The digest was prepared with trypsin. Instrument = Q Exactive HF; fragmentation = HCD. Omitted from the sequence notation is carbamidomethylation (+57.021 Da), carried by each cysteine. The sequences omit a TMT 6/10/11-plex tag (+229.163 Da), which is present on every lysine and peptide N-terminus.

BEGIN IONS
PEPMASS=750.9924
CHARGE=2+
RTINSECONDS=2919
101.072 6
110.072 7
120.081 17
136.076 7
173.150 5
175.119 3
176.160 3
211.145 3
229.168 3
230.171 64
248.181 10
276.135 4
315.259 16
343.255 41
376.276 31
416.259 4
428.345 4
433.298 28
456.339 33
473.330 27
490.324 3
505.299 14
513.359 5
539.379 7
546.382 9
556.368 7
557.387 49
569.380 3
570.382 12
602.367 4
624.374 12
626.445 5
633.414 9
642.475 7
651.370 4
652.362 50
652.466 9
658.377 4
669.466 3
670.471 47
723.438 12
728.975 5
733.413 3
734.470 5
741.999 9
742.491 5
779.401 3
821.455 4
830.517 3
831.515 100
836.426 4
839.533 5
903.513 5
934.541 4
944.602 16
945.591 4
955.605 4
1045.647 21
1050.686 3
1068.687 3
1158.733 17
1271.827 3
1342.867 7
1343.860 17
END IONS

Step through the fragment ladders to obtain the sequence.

The precursor at m/z 750.9924, charge 2+, has a neutral mass of 1499.970 Da.

y ladder (C-terminus first), start = water + proton (19.018):
y1 376.276: +357.258 = K(+229.16)
y2 433.298: +57.022 = G
y3 546.382: +113.084 = L/I
y4 633.414: +87.032 = S
y6 831.515: +198.101 = perhaps P + T (order unknown)
y7 944.602: +113.087 = L/I
y8 1045.647: +101.045 = T
y9 1158.733: +113.086 = L/I
Interval from the last y ion to the full peptide (MH+): 342.24 = L/I with the terminal +229.16

The b series is read from the N-terminus and starts from a proton (1.007):
b1 343.255: +342.248 = L/I with the terminal +229.16
b2 456.339: +113.084 = L/I
b3 557.387: +101.048 = T
b4 670.471: +113.084 = L/I
b ion 955.605: +285.134 = perhaps E + R, or V + W (order unknown)
b ion 1068.687: +113.082 = L/I
Last b ion to whole peptide (MH+, less water): 414.28 = perhaps G + K(+229.16) (order unknown)

These singly charged ions give only part of the sequence: LLTL<198.101>SLGK. Each L may be isoleucine.

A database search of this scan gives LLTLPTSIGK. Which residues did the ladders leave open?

198.101 Da is PT, whose residues add up to 198.100.
Total: 1499.969 Da calculated, 1499.970 Da from the precursor.

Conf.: 0.99
Matched peaks: 376.276 [y1] | 433.298 [y2] | 546.382 [y3] | 633.414 [y4] | 831.515 [y6] | 416.259 [y6++] | 944.602 [y7] | 1045.647 [y8] | 1158.733 [y9] | 343.255 [b1] | 456.339 [b2] | 557.387 [b3] | 670.471 [b4] | 955.605 [b7] | 1068.687 [b8] | 539.379 [b3-H2O] | 652.466 [b4-H2O] | 1050.686 [b8-H2O] | 315.259 [a1] | 428.345 [a2] | 642.475 [a4] | 211.145 [internal LP] | 230.171 [whole tag]